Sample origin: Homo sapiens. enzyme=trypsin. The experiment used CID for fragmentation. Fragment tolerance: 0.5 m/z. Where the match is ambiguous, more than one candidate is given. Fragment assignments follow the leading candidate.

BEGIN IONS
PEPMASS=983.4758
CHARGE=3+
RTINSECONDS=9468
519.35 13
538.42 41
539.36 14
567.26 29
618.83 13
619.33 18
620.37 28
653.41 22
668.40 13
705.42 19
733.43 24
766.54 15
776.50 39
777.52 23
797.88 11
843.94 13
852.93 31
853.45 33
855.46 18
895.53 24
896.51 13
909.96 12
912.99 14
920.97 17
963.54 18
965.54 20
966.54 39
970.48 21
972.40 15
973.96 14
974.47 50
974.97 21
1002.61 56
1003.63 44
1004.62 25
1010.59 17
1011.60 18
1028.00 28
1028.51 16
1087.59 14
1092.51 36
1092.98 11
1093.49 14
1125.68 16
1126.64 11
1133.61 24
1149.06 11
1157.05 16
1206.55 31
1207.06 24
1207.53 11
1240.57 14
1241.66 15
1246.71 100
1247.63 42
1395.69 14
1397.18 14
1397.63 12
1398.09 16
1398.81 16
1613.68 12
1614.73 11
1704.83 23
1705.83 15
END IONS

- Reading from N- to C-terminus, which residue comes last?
  It is lysine (K).

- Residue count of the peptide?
  Residues: 20.

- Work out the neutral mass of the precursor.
  The expression (m/z − 1.00728) × 3 evaluates to 2947.406 Da.

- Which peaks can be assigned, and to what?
  - 538.42: y2
- 653.41: y3
- 766.54: y4
- 895.53: y5
- 1010.59: y6
- 1125.68: y7
- 1613.68: y11
- 973.96: y14 2+
- 705.42: b3
- 776.50: b4
- 1002.61: b6
- 618.83: b8 2+
- 668.40: b9 2+
- 1240.57: y8 or b19-H2O 2+
- 539.36: y2 13C
- 777.52: b4 13C
- 896.51: y5 13C
- 1003.63: b6 13C
- 1126.64: y7 13C
- 1614.73: y11 13C

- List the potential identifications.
  [+42.0106]-TEK[+304.2071]APEPHVEEDDDDELDSK[+304.2071]
Estimated confidence: 99%